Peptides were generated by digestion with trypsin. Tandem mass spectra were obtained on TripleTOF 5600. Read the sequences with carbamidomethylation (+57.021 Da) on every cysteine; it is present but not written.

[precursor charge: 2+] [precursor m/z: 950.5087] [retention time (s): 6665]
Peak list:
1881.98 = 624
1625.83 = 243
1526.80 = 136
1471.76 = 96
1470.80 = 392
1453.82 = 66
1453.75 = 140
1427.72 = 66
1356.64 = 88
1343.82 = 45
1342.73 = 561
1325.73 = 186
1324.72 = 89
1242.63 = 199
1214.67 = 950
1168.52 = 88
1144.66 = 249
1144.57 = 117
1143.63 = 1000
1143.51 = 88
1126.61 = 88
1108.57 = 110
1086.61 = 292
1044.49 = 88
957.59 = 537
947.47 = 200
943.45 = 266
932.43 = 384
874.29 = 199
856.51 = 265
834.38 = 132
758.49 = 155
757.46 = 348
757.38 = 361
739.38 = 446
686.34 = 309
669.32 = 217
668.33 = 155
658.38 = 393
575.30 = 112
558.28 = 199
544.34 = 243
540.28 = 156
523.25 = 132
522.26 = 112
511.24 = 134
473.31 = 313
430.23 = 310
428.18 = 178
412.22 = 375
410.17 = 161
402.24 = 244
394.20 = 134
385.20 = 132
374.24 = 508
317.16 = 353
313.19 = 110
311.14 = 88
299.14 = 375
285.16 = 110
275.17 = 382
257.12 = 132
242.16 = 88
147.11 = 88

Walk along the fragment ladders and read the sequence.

Taking the precursor at m/z 950.5087 with its charge of 2+, we get a neutral mass of 1899.003 Da.

We read the y series from the C-terminus, starting from water plus a proton (19.018):
y1 147.11: +128.09 = K
y? 275.17: +128.06 = maybe Q, or A + G; order not shown
y? 374.24: +99.07 = V
y? 473.31: +99.07 = V
y? 544.34: +71.03 = A
y? 658.38: +114.04 = N
y? 757.46: +99.08 = V
y? 856.51: +99.05 = V
y? 1086.61: +230.10 = maybe E + T, or M + V; order not shown
y? 1143.63: +57.02 = G
y? 1214.67: +71.04 = A
y? 1342.73: +128.06 = Q
y? 1470.80: +128.07 = Q
Taking the last y ion from MH+ leaves 429.21 = an open gap

b series, read from the N-terminus, starting from a proton (1.007):
b? 430.23: +429.22 = an open gap
b? 558.28: +128.05 = Q
b? 686.34: +128.06 = Q
b? 757.38: +71.04 = A
b? 943.45: +186.07 = maybe W, or A + D, or E + G; order not shown
b? 1044.49: +101.04 = T
b? 1242.63: +198.14 = perhaps V + V
b? 1427.72: +185.09 = maybe A + N, or G + Q; order not shown
b? 1526.80: +99.08 = V

Joining the ladders at b 943.45 and y 1086.61: 129.04 = E

Partial sequence: [429.22]QQAGETVVNAVV[128.06]K.

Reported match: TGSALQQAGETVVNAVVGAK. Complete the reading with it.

Gap 429.22 -> TGSAL (429.222)
Gap 128.06 -> GA (128.059)
The peptide's calculated mass is 1899.006 Da.

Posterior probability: 99%
Peaks accounted for: 1143.63 y12; 1214.67 y13; 1342.73 y14; 957.59 y10; 374.24 y4; 739.38 b8-H2O; 658.38 y7; 1470.80 y15; 275.17 y3; 299.14 b4-H2O; 412.22 b5-H2O; 757.38 b8; 757.46 y8; 473.31 y5; 430.23 b5; 686.34 b7; 1086.61 y11; 943.45 b10; 856.51 y9; 402.24 a5; 544.34 y6; 1625.83 b17; 669.32 b7-NH3; 558.28 b6; 1242.63 b13; 1325.73 y14-NH3; 540.28 b6-H2O; 668.33 b7-H2O; 1453.75 y15-NH3; 1526.80 b16; 257.12 int. QQ; 285.16 int. VNA; 1324.72 y14-H2O; 147.11 y1; 1044.49 b11; 1126.61 y12-NH3; 1427.72 b15